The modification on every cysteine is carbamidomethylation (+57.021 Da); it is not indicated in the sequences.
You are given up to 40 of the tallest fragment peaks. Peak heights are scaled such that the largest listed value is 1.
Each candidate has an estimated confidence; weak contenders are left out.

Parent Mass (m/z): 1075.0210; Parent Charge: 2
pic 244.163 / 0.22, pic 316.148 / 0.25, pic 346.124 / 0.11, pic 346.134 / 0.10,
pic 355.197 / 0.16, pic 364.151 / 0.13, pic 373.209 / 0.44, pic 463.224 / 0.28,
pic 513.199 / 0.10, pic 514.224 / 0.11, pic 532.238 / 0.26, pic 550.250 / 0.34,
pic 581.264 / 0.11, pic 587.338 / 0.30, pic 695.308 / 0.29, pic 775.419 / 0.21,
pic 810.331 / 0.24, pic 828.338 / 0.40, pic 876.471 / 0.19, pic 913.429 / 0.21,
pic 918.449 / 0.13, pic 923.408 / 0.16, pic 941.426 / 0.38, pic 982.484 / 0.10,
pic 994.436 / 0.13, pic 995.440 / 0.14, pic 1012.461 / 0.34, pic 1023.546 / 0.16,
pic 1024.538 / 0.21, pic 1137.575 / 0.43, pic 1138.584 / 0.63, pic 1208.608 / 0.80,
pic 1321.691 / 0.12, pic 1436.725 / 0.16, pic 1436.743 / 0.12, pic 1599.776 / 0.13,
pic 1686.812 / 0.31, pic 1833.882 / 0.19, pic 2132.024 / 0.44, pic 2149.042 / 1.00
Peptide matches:
1. SVEFSYDLANFTSTTLEPK	toss-up
2. SVEFSYDLANFTSTTIEPK	toss-up
Interpreted peaks (first sequence):
y(11)	1208.61
y(3)	373.21
y(10)	1137.58
b(7)	828.34
b(8)	941.43
b(5)	550.25
b(9)	1012.46
y(15)	1686.81
y(5)	587.34
b(6)-H2O	695.31
b(4)	463.22
b(5)-H2O	532.24
b(3)	316.15
b(7)-H2O	810.33
y(2)	244.16
a(8)	913.43
y(7)	775.42
y(8)	876.47
y(16)	1833.88
y(3)-H2O	355.20
y(9)	1023.55
y(13)	1436.73
b(8)-H2O	923.41
b(9)-H2O 13C	995.44
int EFS	364.15
y(14)	1599.78
b(9)-H2O	994.44
y(12)	1321.69
int FSYD	513.20

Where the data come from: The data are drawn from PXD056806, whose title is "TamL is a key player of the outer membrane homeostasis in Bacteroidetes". Sample species: Flavobacterium johnsoniae. Sample conditions: medium: CYE medium. Proteins were subjected to digestion with trypsin. The instrument in this experiment was timsTOF Pro.